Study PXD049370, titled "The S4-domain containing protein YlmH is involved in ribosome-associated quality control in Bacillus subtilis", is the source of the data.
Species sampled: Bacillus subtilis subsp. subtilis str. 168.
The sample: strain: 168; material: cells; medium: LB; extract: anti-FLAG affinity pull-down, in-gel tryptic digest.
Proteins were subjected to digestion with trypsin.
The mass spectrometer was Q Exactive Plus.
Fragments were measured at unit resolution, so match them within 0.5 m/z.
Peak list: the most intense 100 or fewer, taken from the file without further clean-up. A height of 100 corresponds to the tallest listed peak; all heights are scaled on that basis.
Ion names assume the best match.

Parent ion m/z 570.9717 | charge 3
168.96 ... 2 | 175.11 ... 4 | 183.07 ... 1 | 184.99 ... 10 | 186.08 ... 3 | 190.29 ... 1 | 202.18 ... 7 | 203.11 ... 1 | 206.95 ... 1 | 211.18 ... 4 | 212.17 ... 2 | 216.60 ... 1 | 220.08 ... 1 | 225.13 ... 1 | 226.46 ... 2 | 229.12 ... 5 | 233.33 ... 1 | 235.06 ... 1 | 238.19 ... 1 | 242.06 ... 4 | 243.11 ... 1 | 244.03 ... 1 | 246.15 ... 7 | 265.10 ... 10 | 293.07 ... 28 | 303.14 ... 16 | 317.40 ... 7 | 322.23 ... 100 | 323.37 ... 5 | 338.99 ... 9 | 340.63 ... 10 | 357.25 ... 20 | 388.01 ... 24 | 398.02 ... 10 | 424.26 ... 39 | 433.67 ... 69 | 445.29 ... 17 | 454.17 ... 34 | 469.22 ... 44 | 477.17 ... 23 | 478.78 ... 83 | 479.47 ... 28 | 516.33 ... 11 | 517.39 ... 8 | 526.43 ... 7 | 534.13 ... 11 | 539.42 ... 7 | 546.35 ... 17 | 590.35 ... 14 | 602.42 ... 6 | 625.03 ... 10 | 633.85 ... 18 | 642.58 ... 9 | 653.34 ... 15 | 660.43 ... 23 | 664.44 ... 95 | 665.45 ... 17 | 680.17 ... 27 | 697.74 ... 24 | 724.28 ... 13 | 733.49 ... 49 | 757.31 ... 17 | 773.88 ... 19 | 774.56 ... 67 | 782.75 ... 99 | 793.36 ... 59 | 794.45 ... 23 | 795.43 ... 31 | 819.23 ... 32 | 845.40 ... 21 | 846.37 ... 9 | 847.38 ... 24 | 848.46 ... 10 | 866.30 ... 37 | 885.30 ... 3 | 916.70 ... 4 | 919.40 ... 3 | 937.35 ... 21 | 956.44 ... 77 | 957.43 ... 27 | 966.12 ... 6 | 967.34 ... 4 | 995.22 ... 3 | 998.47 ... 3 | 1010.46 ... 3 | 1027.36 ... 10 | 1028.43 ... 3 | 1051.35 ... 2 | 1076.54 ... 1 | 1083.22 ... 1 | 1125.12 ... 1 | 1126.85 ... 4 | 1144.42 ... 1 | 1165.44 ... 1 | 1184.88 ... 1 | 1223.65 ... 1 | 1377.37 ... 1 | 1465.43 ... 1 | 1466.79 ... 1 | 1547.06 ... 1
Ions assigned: y2 +VK = 246.15, y3 +A = 317.40, y5 +GA = 445.29, y6 +T = 546.35, y7 +N = 660.43, y8 +N = 774.56, y9 +A = 845.40, y11^2 +DA = 516.33, b2 +(+26.02)-LA = 211.18, b4 +NE = 454.17, b6 +IL = 680.17, b6^2 = 340.63, b7 +D = 795.43, b8 +A = 866.30, b8^2 = 433.67, b9 +A = 937.35, b9^2 = 469.22, b10^2 +N = 526.43, b12^2 +NT = 633.85, b14^2 +GA = 697.74, b15^2 +A = 733.49, b16^2 +V = 782.75, y2-NH3 = 229.12, y8-NH3 = 757.31, b9-H2O = 919.40, b12-H2O^2 = 625.03, b13-H2O^2 = 653.34, b15-H2O^2 = 724.28, b16-H2O^2 = 773.88, y4 or y8^2 = 388.01, y9+i = 846.37
First choice: (+26.02)-LANEILDAANNTGAAVK
Chance of being right: 85%
Modifications: an acetaldehyde adduct on the N-terminus
Intensity explained: 46%
Backbone bonds with an ion: 12 of 16
Species: Bacillus subtilis
Neutral mass: 1709.893 Da